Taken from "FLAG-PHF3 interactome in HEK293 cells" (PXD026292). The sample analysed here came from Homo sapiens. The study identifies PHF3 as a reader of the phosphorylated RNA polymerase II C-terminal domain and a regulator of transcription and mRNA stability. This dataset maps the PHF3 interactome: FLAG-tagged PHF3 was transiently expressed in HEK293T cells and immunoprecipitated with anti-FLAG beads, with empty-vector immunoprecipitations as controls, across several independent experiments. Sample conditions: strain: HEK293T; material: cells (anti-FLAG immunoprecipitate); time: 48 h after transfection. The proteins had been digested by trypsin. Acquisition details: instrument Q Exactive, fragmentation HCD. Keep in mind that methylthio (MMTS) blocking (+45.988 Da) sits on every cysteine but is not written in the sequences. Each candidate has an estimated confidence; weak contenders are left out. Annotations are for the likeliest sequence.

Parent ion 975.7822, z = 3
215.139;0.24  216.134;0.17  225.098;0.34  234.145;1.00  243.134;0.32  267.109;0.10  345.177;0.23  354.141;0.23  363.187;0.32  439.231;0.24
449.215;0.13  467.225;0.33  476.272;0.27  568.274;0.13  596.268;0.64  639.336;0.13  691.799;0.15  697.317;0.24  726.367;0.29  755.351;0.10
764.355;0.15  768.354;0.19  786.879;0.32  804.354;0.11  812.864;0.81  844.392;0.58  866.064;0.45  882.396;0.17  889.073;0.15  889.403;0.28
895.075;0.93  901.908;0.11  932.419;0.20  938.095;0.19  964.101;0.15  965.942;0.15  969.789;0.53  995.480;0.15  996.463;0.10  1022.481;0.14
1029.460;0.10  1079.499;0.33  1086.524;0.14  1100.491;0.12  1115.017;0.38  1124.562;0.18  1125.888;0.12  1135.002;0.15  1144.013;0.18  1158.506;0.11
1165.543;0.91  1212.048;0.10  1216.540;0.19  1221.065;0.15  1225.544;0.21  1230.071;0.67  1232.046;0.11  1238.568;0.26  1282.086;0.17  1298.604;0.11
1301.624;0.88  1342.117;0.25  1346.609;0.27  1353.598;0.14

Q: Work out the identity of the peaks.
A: 234.145 (y2), 363.187 (y3), 476.272 (y4), 639.336 (y5), 726.367 (y6), 1086.524 (y10), 1301.624 (y12), 786.879 (y14++), 844.392 (y15++), 901.908 (y16++), 965.942 (y17++), 1022.481 (y18++), 1079.499 (y19++), 1115.017 (y20++), 1165.543 (y21++), 1230.071 (y22++), 1298.604 (y23++), 866.064 (y23+++), 1342.117 (y24++), 895.075 (y24+++), 938.095 (y25+++), 243.134 (b2), 467.225 (b4), 596.268 (b5), 697.317 (b6), 768.354 (b7), 882.396 (b8), 995.480 (b9), 1238.568 (b11), 1353.598 (b12), 755.351 (b13++), 812.864 (b14++), 1100.491 (b20++), 1144.013 (b21++), 1225.544 (b22++), 1282.086 (b23++), 1346.609 (b24++), 216.134 (y2-H2O), 345.177 (y3-H2O), 1221.065 (y22-H2O++), 449.215 (b4-H2O), 804.354 (b14-NH3++), 1135.002 (b21-H2O++), 1216.540 (b22-H2O++), 215.139 (a2), 439.231 (a4), 568.274 (a5), 969.789 (precursor-H2O+++), 225.098 (internal SH), 267.109 (internal HE), 354.141 (internal ESH)

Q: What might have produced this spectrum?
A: IESHETANLQDDRN(+0.98)SQSSSVSYLESK (fairly high, 95%)